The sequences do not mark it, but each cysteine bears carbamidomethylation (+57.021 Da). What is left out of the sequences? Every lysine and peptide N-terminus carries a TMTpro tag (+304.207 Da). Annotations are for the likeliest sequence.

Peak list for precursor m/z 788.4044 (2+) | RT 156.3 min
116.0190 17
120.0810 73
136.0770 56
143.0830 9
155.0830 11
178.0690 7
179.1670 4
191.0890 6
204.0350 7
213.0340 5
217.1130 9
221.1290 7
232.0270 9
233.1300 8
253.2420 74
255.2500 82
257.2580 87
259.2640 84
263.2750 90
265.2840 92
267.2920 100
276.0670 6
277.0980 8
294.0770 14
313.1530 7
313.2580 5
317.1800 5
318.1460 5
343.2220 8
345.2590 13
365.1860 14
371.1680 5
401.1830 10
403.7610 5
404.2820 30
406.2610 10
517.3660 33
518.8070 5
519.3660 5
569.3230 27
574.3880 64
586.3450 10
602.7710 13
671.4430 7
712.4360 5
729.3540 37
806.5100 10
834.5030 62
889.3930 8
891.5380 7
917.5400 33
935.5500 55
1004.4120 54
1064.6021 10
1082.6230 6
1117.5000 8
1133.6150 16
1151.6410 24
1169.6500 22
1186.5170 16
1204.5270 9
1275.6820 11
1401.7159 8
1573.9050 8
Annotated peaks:
120.0810 F immonium
136.0770 Y immonium
276.0670 y2-H2O
294.0770 y2
318.1460 GPY internal
404.2820 b1
517.3660 b2
574.3880 b3
671.4430 b4
806.5100 a5
834.5030 b5
917.5400 b6-H2O
935.5500 b6
1064.6021 b7-H2O
1082.6230 b7
1151.6410 b8-H2O
1169.6500 b8
Candidate sequences:
#1 VLGPYTFSICD [almost certain, 99%]
Modified residues: only the fixed ones | Chemical formula: C66[13C]7H111N13[15N]2O21S | Theoretical neutral mass: 1574.7975 Da | Species: Cricetulus griseus | Neutral mass: 1574.794 Da | Peptide ends: one end was not made by the enzyme | Residues whose order the peaks leave open: C10-D11

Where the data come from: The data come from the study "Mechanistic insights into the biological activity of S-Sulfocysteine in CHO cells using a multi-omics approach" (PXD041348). Species: Cricetulus griseus. Proteins were subjected to digestion with trypsin. The data come from timsTOF Pro.